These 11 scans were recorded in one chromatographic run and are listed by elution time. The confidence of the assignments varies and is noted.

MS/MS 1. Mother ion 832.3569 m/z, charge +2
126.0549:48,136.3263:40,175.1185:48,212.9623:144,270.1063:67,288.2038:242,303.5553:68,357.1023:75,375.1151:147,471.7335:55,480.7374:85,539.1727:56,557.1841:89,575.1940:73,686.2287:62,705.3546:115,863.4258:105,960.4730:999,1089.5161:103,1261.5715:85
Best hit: EASDGDEPGTTNSDLR
Confidence: fairly high, 90%
Runners-up: -
Fragment assignments: y1 +R = 175.1185, y2 +L = 288.2038, y6 = 705.3546, y8 +GT = 863.4258, y9 +P = 960.4730, y9++ = 480.7374, y10 +E = 1089.5161, y12 +GD = 1261.5715, b6 = 575.1940, y9-H2O++ = 471.7335, b3-H2O = 270.1063, b6-H2O = 557.1841, b7-H2O = 686.2287, int. SDGD = 375.1151

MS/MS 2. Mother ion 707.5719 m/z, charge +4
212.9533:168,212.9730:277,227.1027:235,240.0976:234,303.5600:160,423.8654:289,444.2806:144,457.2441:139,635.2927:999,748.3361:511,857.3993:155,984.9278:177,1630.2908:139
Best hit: EQEETLKGEGTEPEPGAPEAEDDGRR picked at isotope +1
Confidence: low, 60%
Runners-up: -
Fragment assignments: y12++ = 635.2927, y12+++ = 423.8654, y14++ +PE = 748.3361, y19++ = 984.9278, b2-H2O = 240.0976, int. EP = 227.1027

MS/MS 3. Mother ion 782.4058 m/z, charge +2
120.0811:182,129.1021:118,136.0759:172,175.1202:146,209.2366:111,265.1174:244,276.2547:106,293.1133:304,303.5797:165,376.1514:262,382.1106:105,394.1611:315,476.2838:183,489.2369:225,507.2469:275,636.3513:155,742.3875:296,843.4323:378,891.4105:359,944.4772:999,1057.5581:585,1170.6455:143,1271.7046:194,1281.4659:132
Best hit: no peptide assigned

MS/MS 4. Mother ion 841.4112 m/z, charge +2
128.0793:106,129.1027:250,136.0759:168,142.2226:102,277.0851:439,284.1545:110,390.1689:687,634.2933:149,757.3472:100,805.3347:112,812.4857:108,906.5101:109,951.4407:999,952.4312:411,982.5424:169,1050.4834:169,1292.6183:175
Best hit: M(ox)EIIQVPGYTQEEK picked at isotope +1
Confidence: fairly high, 85%
Runners-up: -
Fragment assignments: y5 = 634.2933, y8 +PGY = 951.4407, b2 +M(ox)E = 277.0851, b3 +I = 390.1689, y1-H2O = 129.1027, Imm-Y = 136.0759

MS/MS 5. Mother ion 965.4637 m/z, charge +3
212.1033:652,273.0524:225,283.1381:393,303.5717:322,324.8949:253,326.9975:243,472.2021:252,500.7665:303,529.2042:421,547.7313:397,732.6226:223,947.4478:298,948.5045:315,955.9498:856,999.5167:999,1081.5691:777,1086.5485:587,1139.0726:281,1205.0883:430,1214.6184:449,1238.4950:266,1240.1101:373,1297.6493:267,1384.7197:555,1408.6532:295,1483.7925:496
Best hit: DSPNAMDPTETHIVGIQSPEQQSALAR picked at isotope +2
Confidence: medium, 75%
Runners-up: DSPN(deam)AMDPTETHIVGIQSPEQQSALAR picked at isotope +1 - very low, 15%
Deamidation and a 13C precursor both add about 1 Da.
Fragment assignments under the best match: y9 = 999.5167, y10 +S = 1086.5485, y11 +Q = 1214.6184, y13 +GI = 1384.7197, y14 +V = 1483.7925, y20++ = 1081.5691, y21++ +D = 1139.0726, y23++ +AM = 1240.1101, b18++ = 947.4478, int. PN = 212.1033, int. PNA = 283.1381, int. PNAMD = 529.2042

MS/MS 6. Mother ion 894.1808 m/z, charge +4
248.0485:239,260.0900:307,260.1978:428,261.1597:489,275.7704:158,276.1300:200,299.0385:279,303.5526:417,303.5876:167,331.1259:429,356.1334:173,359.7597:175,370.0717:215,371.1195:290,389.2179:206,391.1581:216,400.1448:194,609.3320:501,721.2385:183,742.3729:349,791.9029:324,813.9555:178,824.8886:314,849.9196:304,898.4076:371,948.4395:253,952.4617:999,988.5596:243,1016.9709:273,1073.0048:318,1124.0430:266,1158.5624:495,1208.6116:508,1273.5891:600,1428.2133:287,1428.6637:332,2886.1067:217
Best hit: LFQDSGAPDGTLNIIHGQHEAVN(deam)FIC(pam)DHPDIK
Confidence: fairly high, 90%
Runners-up: -
Fragment assignments: y2 +IK = 260.1978, y5 +HPD = 609.3320, y7 +C(pam)D = 898.4076, y9 +FI = 1158.5624, y10 +N(deam) = 1273.5891, y18++ = 1073.0048, y25+++ = 952.4617, b2 +LF = 261.1597, b3 +Q = 389.2179, int. DSG = 260.0900, int. QDS = 331.1259, int. FQD = 391.1581

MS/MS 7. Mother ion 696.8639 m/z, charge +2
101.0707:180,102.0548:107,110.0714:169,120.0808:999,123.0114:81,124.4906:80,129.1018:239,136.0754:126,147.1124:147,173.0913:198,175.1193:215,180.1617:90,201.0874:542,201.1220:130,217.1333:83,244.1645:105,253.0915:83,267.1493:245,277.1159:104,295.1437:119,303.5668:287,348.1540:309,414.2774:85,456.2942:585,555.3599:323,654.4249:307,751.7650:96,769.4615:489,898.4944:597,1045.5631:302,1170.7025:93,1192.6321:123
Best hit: AEFFEDVVPAVR(me)
Confidence: very low, 30%
Runners-up: -
Fragment assignments: y4 = 456.2942, y5 +V = 555.3599, y6 +V = 654.4249, y7 +D = 769.4615, y8 +E = 898.4944, y9 +F = 1045.5631, y10 +F = 1192.6321, b2 +AE = 201.0874, b3 +F = 348.1540, a2 = 173.0913, int. FF-CO = 267.1493, int. EF = 277.1159, int. FF = 295.1437, Imm-E = 102.0548, Imm-F = 120.0808

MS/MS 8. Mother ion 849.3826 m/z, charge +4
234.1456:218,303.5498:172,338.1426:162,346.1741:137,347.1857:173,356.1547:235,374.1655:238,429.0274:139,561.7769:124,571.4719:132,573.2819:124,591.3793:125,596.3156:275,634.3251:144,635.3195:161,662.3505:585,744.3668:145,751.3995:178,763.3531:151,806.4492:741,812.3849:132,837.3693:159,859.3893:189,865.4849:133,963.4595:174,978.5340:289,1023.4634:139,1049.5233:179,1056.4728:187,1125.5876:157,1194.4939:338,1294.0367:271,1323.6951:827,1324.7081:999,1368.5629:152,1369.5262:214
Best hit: KPAQGNPLPPQIFN(deam)DDQYC(pam)GDYDSFFESK picked at isotope +2
Confidence: low, 60%
Runners-up: KPAQGNPLPPQ(deam)IFNDDQYC(pam)GDYDSFFESK picked at isotope +2 - very low, 15%; KPAQGNPLPPQIFNDDQ(deam)YC(pam)GDYDSFFESK picked at isotope +2 - very low, 15%; KPAQGNPLPPQIFNDDQYC(pam)GDYDSFFESK picked at isotope +3 - very low, 5%
Deamidation and a 13C precursor both add about 1 Da.
Fragment assignments under the best match: y2 +SK = 234.1456, y6 = 744.3668, y7 +D = 859.3893, y10 +GDY = 1194.4939, y11 +C(pam) = 1368.5629, y21++ = 1294.0367, b6 = 596.3156, b7++ +P = 347.1857, b8 +L = 806.4492

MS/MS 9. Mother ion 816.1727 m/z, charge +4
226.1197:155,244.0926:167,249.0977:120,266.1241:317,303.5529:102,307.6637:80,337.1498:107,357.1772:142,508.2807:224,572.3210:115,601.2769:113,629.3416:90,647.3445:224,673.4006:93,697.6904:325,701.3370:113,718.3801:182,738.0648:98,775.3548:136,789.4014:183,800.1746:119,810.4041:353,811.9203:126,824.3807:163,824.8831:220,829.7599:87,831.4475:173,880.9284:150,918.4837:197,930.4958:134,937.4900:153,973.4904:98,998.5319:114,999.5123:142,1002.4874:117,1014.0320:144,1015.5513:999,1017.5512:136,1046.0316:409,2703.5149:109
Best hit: HQWVVQNN(deam)GHTVM(ox)VLLENKPSIAGGGLSTR picked at isotope +2
Confidence: medium, 70%
Runners-up: HQWVVQN(deam)NGHTVM(ox)VLLENKPSIAGGGLSTR picked at isotope +2 - very low, 15%
Fragment assignments under the best match: y7 = 647.3445, y8 +A = 718.3801, y10 +SI = 918.4837, y11 +P = 1015.5513, y11++ = 508.2807, y12++ +K = 572.3210, y13++ +N = 629.3416, b2 +HQ = 266.1241, b10++ = 601.2769, b12++ +TV = 701.3370, b14++ +M(ox)V = 824.3807, b15++ +L = 880.9284, b21+++ = 810.4041, y11-NH3 = 998.5319, b2-NH3 = 249.0977, int. EN = 244.0926, int. LEN = 357.1772, b14++ isotope = 824.8831

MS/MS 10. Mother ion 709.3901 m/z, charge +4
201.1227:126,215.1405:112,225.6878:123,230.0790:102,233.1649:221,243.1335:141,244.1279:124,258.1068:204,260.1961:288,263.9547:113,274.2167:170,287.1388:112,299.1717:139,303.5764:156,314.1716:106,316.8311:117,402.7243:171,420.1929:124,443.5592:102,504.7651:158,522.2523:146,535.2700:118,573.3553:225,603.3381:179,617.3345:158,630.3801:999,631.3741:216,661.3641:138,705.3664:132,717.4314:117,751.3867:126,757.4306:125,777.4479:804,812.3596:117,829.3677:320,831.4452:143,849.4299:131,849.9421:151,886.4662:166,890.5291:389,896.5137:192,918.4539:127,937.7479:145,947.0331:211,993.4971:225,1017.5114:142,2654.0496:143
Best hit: LGGSQEEQITN(deam)AIDKLFVLFGAEILK
Confidence: medium, 70%
Runners-up: LGGSQEEQITNAIDKLFVLFGAEILK picked at isotope +1 - very low, 15%
Deamidation and a 13C precursor both add about 1 Da.
Fragment assignments under the best match: y2 +LK = 260.1961, y5 +AEI = 573.3553, y6 +G = 630.3801, y7 +F = 777.4479, y8 +L = 890.5291, y16++ = 896.5137, y17++ +T = 947.0331, b8 = 829.3677, int. GAE = 258.1068, int. AEI = 314.1716

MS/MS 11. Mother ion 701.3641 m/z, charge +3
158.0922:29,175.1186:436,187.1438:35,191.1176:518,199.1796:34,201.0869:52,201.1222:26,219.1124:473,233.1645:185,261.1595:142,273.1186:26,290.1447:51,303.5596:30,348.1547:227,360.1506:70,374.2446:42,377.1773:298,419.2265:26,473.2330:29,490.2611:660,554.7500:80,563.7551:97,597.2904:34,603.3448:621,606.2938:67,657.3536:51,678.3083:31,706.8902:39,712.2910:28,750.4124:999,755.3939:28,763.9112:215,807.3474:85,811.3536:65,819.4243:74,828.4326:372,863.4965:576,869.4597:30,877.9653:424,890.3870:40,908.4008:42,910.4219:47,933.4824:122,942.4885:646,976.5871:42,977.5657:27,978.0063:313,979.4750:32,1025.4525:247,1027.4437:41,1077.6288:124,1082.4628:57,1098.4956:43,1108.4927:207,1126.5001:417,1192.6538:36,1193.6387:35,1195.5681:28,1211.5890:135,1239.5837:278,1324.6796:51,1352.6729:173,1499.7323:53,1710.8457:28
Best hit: FAEVENVVDTILFLLSDR and a sodium ion in place of a proton (+21.982 Da), position not fixed by the fragments
Confidence: fairly high, 90%
Runners-up: -
Fragment assignments: y1 +R = 175.1186, y2 +D = 290.1447, y3 +S = 377.1773, y4 +L = 490.2611, y5 +L = 603.3448, y6 +F = 750.4124, y7 +L = 863.4965, y8 +I = 976.5871, y9 +T = 1077.6288, y10 +D = 1192.6538, y14++ = 828.4326, y15++ +V = 877.9653, y16++ +E = 942.4885, y17++ +A = 978.0063, b2 +FA = 219.1124, b3 +E = 348.1547, b6 +VE(na)N = 712.2910, b7 +V = 811.3536, b8 +V = 910.4219, b9 +D = 1025.4525, b10 +T = 1126.5001, b11 +I = 1239.5837, b12 +L = 1352.6729, b13 +F = 1499.7323, y1-NH3 = 158.0922, y2-NH3 = 273.1186, y3-NH3 = 360.1506, y4-NH3 = 473.2330, y14-H2O++ = 819.4243, y15-NH3++ = 869.4597, y16-H2O++ = 933.4824, b10-H2O = 1108.4927, a2 = 191.1176, a11 = 1211.5890, a12 = 1324.6796, int. AE = 201.0869, int. LS = 201.1222, int. LF-CO = 233.1645, int. LF = 261.1595, int. ILF = 374.2446

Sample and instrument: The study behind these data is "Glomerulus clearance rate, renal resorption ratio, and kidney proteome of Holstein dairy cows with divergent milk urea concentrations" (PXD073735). The biological material was derived from Bos taurus. Recorded for this sample: strain: German Holstein; material: kidney cortex and medulla; medium: total mixed ration, 15% crude protein. Digestion of the proteins employed trypsin. Mass spectrometer used: Q Exactive HF.